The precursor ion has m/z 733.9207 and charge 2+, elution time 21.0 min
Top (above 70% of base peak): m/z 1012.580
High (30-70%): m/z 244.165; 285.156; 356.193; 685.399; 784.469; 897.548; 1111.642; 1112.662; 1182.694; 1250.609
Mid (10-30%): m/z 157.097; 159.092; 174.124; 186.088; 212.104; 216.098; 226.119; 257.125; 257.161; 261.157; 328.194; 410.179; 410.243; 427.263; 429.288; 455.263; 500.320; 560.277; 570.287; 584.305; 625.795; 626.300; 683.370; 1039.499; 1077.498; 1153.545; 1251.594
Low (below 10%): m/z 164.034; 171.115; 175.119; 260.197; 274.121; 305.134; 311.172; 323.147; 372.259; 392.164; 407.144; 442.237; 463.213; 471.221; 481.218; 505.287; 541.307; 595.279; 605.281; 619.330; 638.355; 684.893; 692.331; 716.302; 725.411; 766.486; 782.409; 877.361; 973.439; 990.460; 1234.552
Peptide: VGQAVDIVGQAGKPK
Assignment confidence: near certain
Bonds covered: 11 of 14
Neutral mass: 1465.827 Da
Order not fixed by the main ion series: V1-G2, G9-Q10, P14-K15
Ion assignments:
* 244.165 = y2
* 372.259 = y3
* 429.288 = y4
* 500.320 = y5
* 685.399 = y7
* 784.469 = y8
* 897.548 = y9
* 1012.580 = y10
* 1111.642 = y11
* 1182.694 = y12
* 157.097 = b2
* 285.156 = b3
* 356.193 = b4
* 455.263 = b5
* 570.287 = b6
* 683.370 = b7
* 257.161 = a3
* 725.411 = p-NH3²⁺
* 186.088 = int(GQ)
* 257.125 = int(GQA)

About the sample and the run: Sample details: organism: Plasmodium falciparum; strain: NF54; extract: streptavidin pull-down of biotinylated proteins; method: nanoLC-MS/MS Orbitrap Exploris 480 DDA positive mode. The protein sample was treated with trypsin for digestion. The fragments were produced by HCD.